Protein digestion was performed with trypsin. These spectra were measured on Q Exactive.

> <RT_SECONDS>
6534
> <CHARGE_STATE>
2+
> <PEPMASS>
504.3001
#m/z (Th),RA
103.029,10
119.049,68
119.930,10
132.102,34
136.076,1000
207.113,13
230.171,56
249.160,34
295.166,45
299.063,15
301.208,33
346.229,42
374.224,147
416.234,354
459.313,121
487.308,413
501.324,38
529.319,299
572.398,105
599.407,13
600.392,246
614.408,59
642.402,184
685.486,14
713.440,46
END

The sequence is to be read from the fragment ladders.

The 2+ precursor at m/z 504.3001 corresponds to a neutral mass of 1006.586 Da.

b fragments, read from the N-terminus, starting with one proton (1.007):
b1 301.208: +300.201 = A with the terminal +229.16
b2 416.234: +115.026 = D
b3 529.319: +113.085 = L/I
b4 642.402: +113.083 = L/I
b5 713.440: +71.038 = A
Beyond the last b ion, up to the whole peptide (MH+, less water): 276.14 = possibly L/I + Y (order not shown)

Reading, N- to C-terminus: (tmt)-ADLLA(276.14 Da) (unresolved stretches are given as masses). L stands for leucine or isoleucine, which have the same mass.

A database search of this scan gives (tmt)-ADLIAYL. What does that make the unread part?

Gap 276.14 -> YL (276.147)
Peptide mass: 1006.590 Da (calculated).

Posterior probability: 0.99
Peak identities:
- y1, 132.102
- imm(Y), 136.076
- intact tag, 230.171
- y2, 295.166
- b1, 301.208
- b2, 416.234
- a3, 501.324
- b3, 529.319
- a4, 614.408
- b4, 642.402
- b5, 713.440